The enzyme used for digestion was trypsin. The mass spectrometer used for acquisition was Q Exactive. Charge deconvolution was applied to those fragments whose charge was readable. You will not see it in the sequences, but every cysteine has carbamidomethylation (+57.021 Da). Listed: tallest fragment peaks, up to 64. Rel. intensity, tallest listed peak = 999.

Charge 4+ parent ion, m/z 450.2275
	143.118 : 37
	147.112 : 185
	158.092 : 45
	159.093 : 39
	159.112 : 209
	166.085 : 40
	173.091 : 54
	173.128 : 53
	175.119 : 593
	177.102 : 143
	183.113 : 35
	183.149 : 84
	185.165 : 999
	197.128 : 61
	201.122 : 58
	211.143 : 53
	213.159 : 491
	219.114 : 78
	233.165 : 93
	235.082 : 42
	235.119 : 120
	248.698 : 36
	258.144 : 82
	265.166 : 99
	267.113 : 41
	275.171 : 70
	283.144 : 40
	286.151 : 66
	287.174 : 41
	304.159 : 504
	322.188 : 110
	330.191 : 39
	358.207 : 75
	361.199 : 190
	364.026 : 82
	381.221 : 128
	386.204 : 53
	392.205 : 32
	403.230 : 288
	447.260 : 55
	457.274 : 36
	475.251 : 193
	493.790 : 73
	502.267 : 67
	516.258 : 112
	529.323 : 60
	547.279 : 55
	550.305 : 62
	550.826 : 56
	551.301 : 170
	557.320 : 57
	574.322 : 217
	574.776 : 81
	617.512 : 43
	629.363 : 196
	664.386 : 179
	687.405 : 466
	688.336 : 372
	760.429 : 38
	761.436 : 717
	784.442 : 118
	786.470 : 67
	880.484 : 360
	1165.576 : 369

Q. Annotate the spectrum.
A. 175.119 y1, 304.159 y2, 403.230 y3, 361.199 b3, 557.320 b5, 784.442 b7, 1165.576 b10, 158.092 y1-NH3, 286.151 y2-H2O, 386.204 y3-NH3, 574.776 b10-NH3²⁺, 177.102 a2, 529.323 a5

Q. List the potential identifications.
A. GFRPVLNHEDETVER
Confidence in the match: 99%

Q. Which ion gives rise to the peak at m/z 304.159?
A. Assignment for m/z 304.159: y2, i.e. the last 2 residues (ER), charge 1+.

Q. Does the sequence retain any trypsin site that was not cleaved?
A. The peptide contains none.